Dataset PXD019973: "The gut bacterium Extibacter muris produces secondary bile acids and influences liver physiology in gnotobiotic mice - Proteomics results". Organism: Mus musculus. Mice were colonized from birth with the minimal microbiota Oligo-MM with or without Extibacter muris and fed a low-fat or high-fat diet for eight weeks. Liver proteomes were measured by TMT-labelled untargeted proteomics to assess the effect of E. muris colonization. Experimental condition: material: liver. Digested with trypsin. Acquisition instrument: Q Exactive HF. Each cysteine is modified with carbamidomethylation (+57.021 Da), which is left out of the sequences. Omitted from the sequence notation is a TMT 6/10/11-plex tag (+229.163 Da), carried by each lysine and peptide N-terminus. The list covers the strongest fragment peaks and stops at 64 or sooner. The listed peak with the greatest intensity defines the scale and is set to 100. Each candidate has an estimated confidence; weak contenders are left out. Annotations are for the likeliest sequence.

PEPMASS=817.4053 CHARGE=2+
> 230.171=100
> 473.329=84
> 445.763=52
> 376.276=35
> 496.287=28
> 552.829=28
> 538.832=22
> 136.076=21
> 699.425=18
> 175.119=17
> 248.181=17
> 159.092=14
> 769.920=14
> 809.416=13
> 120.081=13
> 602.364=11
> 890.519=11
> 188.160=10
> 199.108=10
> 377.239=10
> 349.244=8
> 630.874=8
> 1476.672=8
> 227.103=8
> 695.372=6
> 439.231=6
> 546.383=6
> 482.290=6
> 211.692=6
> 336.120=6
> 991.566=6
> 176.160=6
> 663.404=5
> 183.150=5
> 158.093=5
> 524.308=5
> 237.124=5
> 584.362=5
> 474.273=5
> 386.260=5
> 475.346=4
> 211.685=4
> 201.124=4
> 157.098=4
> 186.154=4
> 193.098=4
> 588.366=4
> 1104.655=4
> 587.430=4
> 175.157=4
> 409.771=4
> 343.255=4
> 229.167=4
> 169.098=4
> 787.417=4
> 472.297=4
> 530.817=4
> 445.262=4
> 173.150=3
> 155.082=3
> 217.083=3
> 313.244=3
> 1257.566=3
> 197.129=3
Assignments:
175.119 y1 +R
439.231 y3 +TY
1257.566 y10
377.239 b1 +F
524.308 b2 +F
695.372 b4 +GN
809.416 b5 +N
158.093 y1-17
349.244 a1
120.081 imm(F)
136.076 imm(Y)
159.092 imm(W)
230.171 whole tag
Top candidate: FFGNNWAETYR
Conf.: secure
Chemical formula: C74[13C]4H105N18[15N]O20; Monoisotopic mass: 1632.7888 Da; Precursor error: +4.4 ppm; Cleavages seen: 6 of 10; Protein: Aflatoxin B1 aldehyde reductase member 2 (Akr7a2, Q8CG76); Taxon: Mus musculus; Order taken from the database: G3-N4, W6-E8, T9-Y10